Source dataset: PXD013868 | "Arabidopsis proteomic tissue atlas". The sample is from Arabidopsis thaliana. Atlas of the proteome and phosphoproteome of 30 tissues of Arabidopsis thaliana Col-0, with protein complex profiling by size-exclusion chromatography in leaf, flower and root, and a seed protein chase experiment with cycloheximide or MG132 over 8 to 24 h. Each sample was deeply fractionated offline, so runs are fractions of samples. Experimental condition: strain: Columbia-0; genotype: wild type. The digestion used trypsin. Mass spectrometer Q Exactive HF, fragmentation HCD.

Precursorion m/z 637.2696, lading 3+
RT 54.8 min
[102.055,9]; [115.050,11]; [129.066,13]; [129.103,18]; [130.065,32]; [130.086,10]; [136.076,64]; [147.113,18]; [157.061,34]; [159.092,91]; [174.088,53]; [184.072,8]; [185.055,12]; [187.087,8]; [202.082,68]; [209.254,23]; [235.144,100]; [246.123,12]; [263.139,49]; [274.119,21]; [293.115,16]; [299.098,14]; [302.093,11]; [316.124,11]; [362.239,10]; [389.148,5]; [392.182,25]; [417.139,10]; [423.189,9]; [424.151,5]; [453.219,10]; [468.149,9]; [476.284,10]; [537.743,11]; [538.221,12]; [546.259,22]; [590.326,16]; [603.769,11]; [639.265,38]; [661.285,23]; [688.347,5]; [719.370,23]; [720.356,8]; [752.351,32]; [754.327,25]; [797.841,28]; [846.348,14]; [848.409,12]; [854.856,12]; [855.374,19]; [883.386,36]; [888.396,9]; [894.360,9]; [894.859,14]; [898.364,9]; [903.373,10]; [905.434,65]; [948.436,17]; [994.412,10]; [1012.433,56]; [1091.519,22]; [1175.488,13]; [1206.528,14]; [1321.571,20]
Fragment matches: imm. E at 102.055; y1-H2O at 129.103; y1-NH3 at 130.086; y1 at 147.113; imm. W at 159.092; a2 at 174.088; b2-H2O at 184.072; b2-NH3 at 185.055; b2 at 202.082; SW-CO internal at 246.123; SW internal at 274.119; b3-NH3 at 299.098; b3 at 316.124; y3 at 362.239; SWD internal at 389.148; WDD internal at 417.139; y8^2+ at 453.219; y4 at 476.284; y9-NH3^2+ at 537.743; y9^2+ at 546.259; y5 at 590.326; y10^2+ at 603.769; y11^2+ at 661.285; y6 at 719.370; y12^2+ at 754.327; y13^2+ at 797.841; y14-NH3^2+ at 846.348; y7 at 848.409; y14^2+ at 854.856; y8-NH3 at 888.396; y8 at 905.434; y9 at 1091.519; y10 at 1206.528; y11 at 1321.571
Peptide matches:
1. NSNSWDDWGEENNSKK 99%
Elemental formula: C79H112N24O32
Calculated monoisotopic mass: 1908.7874 Da
Precursor error: -0.2 ppm
Matched intensity: 51%
Cleavages seen: 13 of 15
Neutral mass: 1908.787 Da
Apparently also in the isolation window: VYEMLTDM(ox)EK (2+, m/z 637.79): b2 at 263.139; b3 at 392.182; y3 at 423.189; y4 at 538.221; y5 at 639.265; y6 at 752.351; y7 at 883.386; y8 at 1012.433; y9 at 1175.488